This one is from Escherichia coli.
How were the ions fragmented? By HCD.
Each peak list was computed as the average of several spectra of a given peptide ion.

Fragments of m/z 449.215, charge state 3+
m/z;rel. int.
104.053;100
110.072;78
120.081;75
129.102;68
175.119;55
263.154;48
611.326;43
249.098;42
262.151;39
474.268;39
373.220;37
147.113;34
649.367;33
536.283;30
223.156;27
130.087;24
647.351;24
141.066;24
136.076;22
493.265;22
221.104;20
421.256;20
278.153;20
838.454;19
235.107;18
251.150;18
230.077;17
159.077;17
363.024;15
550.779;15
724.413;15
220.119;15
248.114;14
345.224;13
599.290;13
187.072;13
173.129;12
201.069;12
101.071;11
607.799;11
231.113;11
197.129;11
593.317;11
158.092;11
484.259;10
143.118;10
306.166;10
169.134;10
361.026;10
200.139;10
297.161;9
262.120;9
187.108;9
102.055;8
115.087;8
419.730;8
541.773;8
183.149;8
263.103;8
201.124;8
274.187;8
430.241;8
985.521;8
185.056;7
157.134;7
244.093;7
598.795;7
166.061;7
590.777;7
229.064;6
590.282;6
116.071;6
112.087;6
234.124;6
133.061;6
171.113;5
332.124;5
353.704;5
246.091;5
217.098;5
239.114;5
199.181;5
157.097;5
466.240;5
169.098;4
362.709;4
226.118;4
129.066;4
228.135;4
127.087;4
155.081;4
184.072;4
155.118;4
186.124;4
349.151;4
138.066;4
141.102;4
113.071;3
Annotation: 175.119 [y(1) +R], 373.220 [y(3) +PT], 474.268 [y(4) +T], 611.326 [y(5) +H], 306.166 [y(5)++], 724.413 [y(6) +L], 362.709 [y(6)++], 838.454 [y(7) +N], 419.730 [y(7)++], 985.521 [y(8) +F], 493.265 [y(8)++], 550.779 [y(9)++ +N[Deamidated]], 607.799 [y(10)++ +N], 246.091 [b(2) +MN], 158.092 [y(1)-NH3], 593.317 [y(5)-H2O], 297.161 [y(5)-H2O++], 353.704 [y(6)-H2O++], 484.259 [y(8)-H2O++], 541.773 [y(9)-H2O++], 598.795 [y(10)-H2O++], 599.290 [y(10)-NH3++], 229.064 [b(2)-NH3], 200.139 [int. NL-CO], 221.104 [int. HT-H2O], 223.156 [int. LH-CO], 228.135 [int. NL], 230.077 [int. NN[Deamidated]], 234.124 [int. FN-CO], 235.107 [int. N[Deamidated]F-CO], 239.114 [int. HT], 251.150 [int. LH], 262.120 [int. FN], 263.103 [int. N[Deamidated]F], 466.240 [int. NLHT], 104.053 [immonium M], 110.072 [immonium H], 112.087 [immonium R-NH3], 120.081 [immonium F]
ID: MNN[Deamidated]FNLHTPTR
Confidence: almost certain
Other candidates: none
Mods: deamidation on N3
Formula: C57H88N18O18S
Calculated monoisotopic mass: 1344.6245 Da
Explained intensity: 50%
Cleavages seen: 9 of 10
Protein match: NADPH-dependent aldehyde reductase YqhD (yqhD, Q46856)